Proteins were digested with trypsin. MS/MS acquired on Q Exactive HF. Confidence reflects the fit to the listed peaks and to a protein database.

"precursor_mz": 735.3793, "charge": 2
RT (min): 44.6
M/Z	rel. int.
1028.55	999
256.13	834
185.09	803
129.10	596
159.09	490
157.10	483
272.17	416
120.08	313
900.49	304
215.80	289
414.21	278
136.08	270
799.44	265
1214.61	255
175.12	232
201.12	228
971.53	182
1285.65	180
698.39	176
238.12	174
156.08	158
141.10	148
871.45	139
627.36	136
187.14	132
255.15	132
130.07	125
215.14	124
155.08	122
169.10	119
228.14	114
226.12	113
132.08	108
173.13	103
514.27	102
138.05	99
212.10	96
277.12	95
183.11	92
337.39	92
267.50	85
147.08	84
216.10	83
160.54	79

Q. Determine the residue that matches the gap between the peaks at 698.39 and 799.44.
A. Observed 101.05, residue mass 101.05, matched to threonine (T).

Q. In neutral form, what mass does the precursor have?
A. Take the m/z, subtract 1.00728, multiply what remains by 2, and you get 1468.744 Da.

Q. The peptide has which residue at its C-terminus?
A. That is arginine (R).

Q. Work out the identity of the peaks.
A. int. PA-CO (141.10); a2 (157.10); imm. W (159.09); int. PA (169.10); y1 (175.12); b2 (185.09); int. QP (226.12); a3 (228.14); b3-H2O (238.12); y2-NH3 (255.15); b3 (256.13); y2 (272.17); y4 (514.27); y5 (627.36); y6 (698.39); y7 (799.44); y8 (900.49); y9 (971.53); y10 (1028.55); y12 (1285.65)

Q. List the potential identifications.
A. SPAWGATTALNQPR
Assignment confidence: almost certain
Lower-ranked matches: n/a

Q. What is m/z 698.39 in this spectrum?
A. m/z 698.39, ion y6, the last 6 residues (ALNQPR), charge 1+.

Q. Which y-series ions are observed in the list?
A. y1, y2, y4, y5, y6, y7, y8, y9, y10 and y12.

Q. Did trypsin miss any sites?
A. No missed sites.

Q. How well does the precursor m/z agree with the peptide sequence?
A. The calculated m/z equals 735.3784; accordingly, the error equals +1.2 ppm.